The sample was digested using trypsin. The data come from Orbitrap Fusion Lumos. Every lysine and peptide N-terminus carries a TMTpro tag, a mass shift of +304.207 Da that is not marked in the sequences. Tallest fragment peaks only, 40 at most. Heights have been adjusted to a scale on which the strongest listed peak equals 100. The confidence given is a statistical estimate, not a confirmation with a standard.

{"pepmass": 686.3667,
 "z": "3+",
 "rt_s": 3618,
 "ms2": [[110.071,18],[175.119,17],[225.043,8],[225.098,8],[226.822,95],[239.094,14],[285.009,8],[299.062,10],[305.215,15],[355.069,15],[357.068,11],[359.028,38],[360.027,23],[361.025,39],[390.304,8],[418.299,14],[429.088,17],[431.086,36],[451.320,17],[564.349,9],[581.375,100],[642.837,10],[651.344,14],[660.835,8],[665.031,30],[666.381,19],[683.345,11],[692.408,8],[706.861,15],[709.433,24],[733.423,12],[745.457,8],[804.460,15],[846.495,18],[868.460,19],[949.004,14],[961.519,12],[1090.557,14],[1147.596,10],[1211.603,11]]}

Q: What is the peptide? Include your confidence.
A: IM[Oxidation]TMAVEDHQPPLVR 0.95

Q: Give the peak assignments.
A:
110.07  immonium H
175.12  y1
305.22  cleaved tag
390.30  a1
418.30  b1
564.35  y5-NH3
581.38  y5
665.03  prec-CH4SO+++
666.38  b3
692.41  y6-NH3
709.43  y6
733.42  b4-CH4SO
804.46  b5-CH4SO
846.50  y7
868.46  b5
961.52  y8
1090.56  y9
1147.60  b8-CH4SO
1211.60  b8

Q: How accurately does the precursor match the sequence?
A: Since the calculated m/z is 686.3663, the error works out to +0.6 ppm.

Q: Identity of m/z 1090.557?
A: The peak at m/z 1090.557 belongs to y9, i.e. the last 9 residues (EDHQPPLVR), charge 1+.

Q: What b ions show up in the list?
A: b1, b3, b5 and b8.